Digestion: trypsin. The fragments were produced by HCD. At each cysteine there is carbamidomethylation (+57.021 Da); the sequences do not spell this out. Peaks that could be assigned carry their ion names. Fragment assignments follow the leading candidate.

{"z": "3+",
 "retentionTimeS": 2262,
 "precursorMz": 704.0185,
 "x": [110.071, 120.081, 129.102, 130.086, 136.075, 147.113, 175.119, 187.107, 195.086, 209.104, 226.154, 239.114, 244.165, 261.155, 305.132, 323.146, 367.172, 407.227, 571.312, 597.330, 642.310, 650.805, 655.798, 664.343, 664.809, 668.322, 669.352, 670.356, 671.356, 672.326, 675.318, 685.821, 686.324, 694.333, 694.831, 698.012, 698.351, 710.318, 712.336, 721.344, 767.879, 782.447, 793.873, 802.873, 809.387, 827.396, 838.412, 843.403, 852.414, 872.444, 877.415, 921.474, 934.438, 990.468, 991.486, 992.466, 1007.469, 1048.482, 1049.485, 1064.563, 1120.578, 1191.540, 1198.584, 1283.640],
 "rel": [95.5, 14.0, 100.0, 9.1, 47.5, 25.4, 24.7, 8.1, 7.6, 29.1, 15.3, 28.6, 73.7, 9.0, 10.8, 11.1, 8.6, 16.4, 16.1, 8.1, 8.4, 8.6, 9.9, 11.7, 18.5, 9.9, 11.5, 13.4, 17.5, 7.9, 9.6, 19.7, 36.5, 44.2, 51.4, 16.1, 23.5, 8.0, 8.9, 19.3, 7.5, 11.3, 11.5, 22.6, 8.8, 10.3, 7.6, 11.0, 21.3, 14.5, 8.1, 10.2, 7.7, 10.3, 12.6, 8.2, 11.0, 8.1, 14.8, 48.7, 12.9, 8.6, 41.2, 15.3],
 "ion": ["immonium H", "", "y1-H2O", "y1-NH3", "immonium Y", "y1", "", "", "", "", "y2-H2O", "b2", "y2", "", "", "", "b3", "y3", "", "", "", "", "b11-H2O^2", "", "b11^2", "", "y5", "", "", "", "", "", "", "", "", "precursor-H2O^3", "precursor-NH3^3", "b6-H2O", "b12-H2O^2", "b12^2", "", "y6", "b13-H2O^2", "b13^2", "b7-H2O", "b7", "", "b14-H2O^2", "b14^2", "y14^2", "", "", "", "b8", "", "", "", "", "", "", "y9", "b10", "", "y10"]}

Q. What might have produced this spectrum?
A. HTQPYTVYSNHLYVYPK (99%)

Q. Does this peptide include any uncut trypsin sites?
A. It has none.